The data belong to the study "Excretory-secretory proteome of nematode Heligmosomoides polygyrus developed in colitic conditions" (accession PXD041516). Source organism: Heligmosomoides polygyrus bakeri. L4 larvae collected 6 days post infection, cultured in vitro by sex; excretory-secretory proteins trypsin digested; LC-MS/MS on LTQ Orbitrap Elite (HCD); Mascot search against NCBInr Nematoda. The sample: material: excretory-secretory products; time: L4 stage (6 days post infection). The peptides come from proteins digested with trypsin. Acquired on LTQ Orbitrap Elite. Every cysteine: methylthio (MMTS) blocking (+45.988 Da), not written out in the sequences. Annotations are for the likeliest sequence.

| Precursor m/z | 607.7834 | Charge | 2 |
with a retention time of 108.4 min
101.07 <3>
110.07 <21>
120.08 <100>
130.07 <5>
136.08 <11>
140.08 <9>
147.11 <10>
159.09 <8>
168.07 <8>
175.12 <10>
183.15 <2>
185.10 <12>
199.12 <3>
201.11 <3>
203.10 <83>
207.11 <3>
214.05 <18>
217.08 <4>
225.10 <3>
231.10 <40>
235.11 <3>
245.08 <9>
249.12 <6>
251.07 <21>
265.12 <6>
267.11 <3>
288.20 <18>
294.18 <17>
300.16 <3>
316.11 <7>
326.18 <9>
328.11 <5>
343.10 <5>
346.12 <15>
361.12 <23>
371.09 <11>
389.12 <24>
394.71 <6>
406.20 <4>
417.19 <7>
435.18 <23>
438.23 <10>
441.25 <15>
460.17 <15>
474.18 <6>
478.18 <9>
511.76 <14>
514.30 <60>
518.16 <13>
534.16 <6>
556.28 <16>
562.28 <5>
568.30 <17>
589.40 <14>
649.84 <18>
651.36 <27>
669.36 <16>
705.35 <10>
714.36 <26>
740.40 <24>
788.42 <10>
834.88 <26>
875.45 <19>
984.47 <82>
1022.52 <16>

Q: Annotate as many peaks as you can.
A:
* 120.08 = immonium F
* 203.10 = a2+
* 984.47 = y8+
* 231.10 = b2+
* 740.40 = y6+
* 556.28 = y4+
* 669.36 = y5+
* 441.25 = y3+
* 346.12 = b3+
* 147.11 = y1+
* 245.08 = internal-ED
* 316.11 = internal-DEA
* 328.11 = b3-H2O+
* 300.16 = internal-ALN[+0.9840]

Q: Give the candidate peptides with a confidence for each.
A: TEDEALN[+0.9840]FFK
Match probability: 0.99

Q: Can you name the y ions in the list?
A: y1, y3, y4, y5, y6 and y8.